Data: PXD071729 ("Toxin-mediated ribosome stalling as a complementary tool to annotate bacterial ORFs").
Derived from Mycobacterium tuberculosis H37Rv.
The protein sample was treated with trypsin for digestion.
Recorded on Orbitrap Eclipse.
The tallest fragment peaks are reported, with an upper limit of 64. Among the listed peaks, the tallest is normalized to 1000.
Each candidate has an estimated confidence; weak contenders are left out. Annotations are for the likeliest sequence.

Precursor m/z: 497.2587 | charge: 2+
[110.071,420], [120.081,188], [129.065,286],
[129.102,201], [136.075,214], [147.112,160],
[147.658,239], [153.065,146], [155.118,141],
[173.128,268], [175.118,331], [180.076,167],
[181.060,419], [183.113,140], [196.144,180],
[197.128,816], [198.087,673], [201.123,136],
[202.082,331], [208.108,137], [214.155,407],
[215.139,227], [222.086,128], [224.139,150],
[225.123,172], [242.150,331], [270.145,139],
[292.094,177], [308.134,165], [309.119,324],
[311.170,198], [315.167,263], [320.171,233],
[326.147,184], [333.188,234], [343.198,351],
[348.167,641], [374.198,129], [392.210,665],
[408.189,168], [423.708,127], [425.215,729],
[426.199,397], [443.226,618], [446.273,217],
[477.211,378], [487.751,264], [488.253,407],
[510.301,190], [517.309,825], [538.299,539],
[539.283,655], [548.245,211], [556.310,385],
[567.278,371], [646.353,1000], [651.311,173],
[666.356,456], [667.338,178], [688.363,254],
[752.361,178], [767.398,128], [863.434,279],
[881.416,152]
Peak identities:
y1 175.12
y3 333.19
y4 446.27
y5 517.31
y6 646.35
y7(2+) 392.21
b3 348.17
b4 477.21
b5 548.25
y6-17(2+) 315.17
a2 183.11
a3 320.17
parent-18(2+) 488.25
internal ALSA 343.20
imm. H 110.07
Match: [-17.0265]-QVHEALSAR
Confidence: 0.99
Next best: n/a
Modified residues: cyclisation to pyroglutamate on the N-terminus | Calculated mass: 992.5039 Da | Precursor error: -1.1 ppm | Bond coverage: 6 of 8 | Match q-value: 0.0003 | Species: Mycobacterium tuberculosis | Measured neutral mass: 992.503 Da | Order not shown by the fragments: Q1-V2, S7-A8